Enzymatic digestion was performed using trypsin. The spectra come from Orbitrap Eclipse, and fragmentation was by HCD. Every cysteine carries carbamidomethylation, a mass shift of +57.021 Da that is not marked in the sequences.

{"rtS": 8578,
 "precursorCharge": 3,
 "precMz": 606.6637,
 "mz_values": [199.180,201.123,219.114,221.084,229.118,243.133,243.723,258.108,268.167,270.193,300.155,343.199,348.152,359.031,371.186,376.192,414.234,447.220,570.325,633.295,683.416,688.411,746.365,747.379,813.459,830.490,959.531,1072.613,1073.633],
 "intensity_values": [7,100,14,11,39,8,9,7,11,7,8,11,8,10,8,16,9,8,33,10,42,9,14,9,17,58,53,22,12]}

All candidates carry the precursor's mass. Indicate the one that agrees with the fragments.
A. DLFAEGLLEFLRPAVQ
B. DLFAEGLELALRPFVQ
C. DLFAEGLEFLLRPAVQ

A, DLFAEGLLEFLRPAVQ. The b and y ion matches total 11 for A, 7 for B and 9 for C.

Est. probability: 0.99
Fragment matches: a2 at 201.12; int(FA) at 219.11; b2 at 229.12; int(LE) at 243.13; int(AEG) at 258.11; int(PAV) at 268.17; int(LR) at 270.19; y3-NH3 at 300.16; int(FAE) at 348.15; b3 at 376.19; y4 at 414.23; b4 at 447.22; y5 at 570.33; b6 at 633.30; y6 at 683.42; b7 at 746.37; y7-NH3 at 813.46; y7 at 830.49; y8 at 959.53; y9 at 1072.61